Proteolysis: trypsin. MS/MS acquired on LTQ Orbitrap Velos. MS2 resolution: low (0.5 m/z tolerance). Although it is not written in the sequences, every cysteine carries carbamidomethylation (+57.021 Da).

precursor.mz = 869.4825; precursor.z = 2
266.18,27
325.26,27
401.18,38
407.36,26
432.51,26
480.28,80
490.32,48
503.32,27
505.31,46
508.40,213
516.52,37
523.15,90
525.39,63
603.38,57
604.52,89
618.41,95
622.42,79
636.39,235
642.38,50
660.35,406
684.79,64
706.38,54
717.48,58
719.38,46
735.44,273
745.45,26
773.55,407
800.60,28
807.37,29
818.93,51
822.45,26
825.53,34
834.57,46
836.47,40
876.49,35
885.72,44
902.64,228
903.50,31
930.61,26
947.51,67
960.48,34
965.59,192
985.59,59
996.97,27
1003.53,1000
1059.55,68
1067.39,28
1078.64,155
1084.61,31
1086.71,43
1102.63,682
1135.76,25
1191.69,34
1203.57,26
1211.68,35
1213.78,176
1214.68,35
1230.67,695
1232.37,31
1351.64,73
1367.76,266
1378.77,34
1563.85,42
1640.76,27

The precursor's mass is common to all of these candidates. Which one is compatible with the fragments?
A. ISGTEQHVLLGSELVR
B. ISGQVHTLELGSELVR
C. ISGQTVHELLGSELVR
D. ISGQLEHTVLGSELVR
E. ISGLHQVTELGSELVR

E
b and y ions matched in the spectrum: 10 for A, 13 for B, 10 for C, 9 for D and 19 for E.

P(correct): 99%
Peak labels: {"y9": 1003.53, "y11": 1230.67, "y10": 1102.63, "y7": 773.55, "y6": 660.35, "b7": 735.44, "y12": 1367.76, "b6": 636.39, "y8": 902.64, "b5": 508.40, "b9": 965.59, "y11-NH3": 1213.78, "b10": 1078.64, "b6-H2O": 618.41, "a5": 480.28, "b13": 1351.64, "b9-H2O": 947.51, "y9-H2O": 985.59, "b7-H2O": 717.48, "y5": 603.38, "y6-H2O": 642.38, "b5-H2O": 490.32, "b15": 1563.85, "b8": 836.47, "y11-NH3 13C": 1214.68, "y10-H2O": 1084.61, "y8 13C": 903.50, "b11": 1135.76}